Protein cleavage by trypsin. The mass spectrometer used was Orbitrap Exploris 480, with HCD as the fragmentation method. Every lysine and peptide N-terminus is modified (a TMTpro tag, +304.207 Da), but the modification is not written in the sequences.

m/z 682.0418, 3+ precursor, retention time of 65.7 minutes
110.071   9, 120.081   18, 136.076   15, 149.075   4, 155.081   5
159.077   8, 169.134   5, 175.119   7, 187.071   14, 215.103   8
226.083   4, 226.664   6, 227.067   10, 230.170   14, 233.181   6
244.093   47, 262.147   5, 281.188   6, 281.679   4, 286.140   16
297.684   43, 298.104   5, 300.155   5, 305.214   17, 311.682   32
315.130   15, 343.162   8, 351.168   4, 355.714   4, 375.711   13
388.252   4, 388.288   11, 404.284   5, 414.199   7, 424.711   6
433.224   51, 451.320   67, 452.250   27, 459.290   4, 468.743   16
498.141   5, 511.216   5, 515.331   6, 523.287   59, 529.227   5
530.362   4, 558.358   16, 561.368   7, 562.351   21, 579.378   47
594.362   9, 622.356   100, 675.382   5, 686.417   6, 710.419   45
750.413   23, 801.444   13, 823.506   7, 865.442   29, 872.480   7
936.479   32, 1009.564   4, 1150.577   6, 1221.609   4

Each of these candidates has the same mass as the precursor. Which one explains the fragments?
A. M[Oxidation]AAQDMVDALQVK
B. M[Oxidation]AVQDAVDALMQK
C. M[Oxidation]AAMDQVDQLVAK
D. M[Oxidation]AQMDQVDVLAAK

Chosen: B (M[Oxidation]AVQDAVDALMQK).

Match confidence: very strong, 99%
Peaks accounted for:
y1 451.320
y2 579.378
y3 710.419
y3++ 355.714
y4 823.506
y6 1009.564
b1 452.250
b2 523.287
b3 622.356
b4 750.413
b5 865.442
b6 936.479
b8 1150.577
b9 1221.609
y2-H2O 561.368
y2-NH3 562.351
y2-NH3++ 281.679
b2-CH4SO 459.290
b3-CH4SO 558.358
b4-CH4SO 686.417
b5-CH4SO 801.444
b6-CH4SO 872.480
a3 594.362
internal DA-CO 159.077
internal DA 187.071
internal VD 215.103
internal QD 244.093
internal DAV 286.140
internal DAL 300.155
internal QDA 315.130
internal VQD 343.162
internal AVQD 414.199
tag ion 305.214